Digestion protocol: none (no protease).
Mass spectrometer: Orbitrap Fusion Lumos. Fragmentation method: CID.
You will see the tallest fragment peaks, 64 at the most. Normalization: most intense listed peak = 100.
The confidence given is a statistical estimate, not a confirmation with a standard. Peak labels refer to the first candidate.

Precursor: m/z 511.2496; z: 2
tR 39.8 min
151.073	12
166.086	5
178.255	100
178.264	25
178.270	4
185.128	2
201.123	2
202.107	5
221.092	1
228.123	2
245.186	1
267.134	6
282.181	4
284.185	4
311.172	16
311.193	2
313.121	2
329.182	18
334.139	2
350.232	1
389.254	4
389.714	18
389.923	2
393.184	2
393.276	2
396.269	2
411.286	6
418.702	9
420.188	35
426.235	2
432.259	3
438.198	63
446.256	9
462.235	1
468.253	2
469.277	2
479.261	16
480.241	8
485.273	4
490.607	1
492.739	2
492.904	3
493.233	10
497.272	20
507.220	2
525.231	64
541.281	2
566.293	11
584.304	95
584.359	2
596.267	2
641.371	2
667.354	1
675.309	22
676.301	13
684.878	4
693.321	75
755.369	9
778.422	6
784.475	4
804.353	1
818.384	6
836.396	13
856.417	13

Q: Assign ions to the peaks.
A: 166.086 y1, 201.123 b2, 267.134 y2, 311.172 b3-H2O, 329.182 b3, 420.188 y4-H2O, 426.235 b4, 438.198 y4, 469.277 a5, 479.261 b5-H2O, 480.241 b5-NH3, 497.272 b5, 507.220 y5-H2O, 525.231 y5, 566.293 b6-H2O, 584.304 b6, 596.267 y6, 675.309 y7-H2O, 693.321 y7, 755.369 b8, 804.353 y8-NH3, 856.417 b9

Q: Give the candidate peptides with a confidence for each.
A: ISQPASGNTF
P(correct): 99%
Could also be: none

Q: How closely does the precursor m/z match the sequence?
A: Expected m/z 511.2511; deviation -2.9 ppm.

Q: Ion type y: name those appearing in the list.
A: y1, y2, y4, y5, y6 and y7.

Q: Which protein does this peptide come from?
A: Ubiquitin-associated protein 2-like (UBAP2L, Q14157), residues 324 to 333.